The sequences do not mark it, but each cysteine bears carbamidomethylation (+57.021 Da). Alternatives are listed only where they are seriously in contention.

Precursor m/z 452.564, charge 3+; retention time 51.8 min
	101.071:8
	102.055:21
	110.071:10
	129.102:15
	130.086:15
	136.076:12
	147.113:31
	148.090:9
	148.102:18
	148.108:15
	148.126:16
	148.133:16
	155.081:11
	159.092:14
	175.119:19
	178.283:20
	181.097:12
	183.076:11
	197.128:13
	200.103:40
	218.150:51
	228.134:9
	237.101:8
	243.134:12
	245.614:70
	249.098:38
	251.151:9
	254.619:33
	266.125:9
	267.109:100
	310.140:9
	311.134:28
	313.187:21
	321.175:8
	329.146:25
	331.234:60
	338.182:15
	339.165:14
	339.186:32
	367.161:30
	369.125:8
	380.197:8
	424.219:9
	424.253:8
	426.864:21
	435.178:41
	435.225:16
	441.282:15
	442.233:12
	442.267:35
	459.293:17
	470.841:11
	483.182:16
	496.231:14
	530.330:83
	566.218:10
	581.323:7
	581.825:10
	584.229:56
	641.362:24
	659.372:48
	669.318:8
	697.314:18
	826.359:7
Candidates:
1. EHWMLEAQLAK, 99%
Formula: C61H94N16O17S | Calculated mass: 1354.6704 Da | Intensity explained: 61% | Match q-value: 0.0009
Peak identities:
imm. Q: 101.071
a1: 102.055
imm. H: 110.071
y1-H2O: 129.102
y1-NH3: 130.086
y1: 147.113
imm. W: 159.092
int AQ: 200.103
y2: 218.150
int LE: 243.134
b2-H2O: 249.098
b2: 267.109
int EAQ-H2O: 311.134
int AQL: 313.187
int EAQ: 329.146
y3: 331.234
b3-H2O: 435.178
y4-H2O: 441.282
int LEAQ: 442.233
y4-NH3: 442.267
y4: 459.293
y5: 530.330
b4-H2O: 566.218
b4: 584.229
y6-H2O: 641.362
y6: 659.372
a5: 669.318
b5: 697.314
b6: 826.359

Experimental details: This one is from Homo sapiens. Sample details: run type: fraction series; material: purified dynactin complex from brain; treatment: BS3 crosslinking; dose: 1.5 mM BS3; time: 2 hours crosslinking at 4 °C; extract: strong cation exchange crosslink enrichment; fraction: SCX fractions 18-19. Proteins were digested with trypsin. MS used: Orbitrap Fusion Lumos.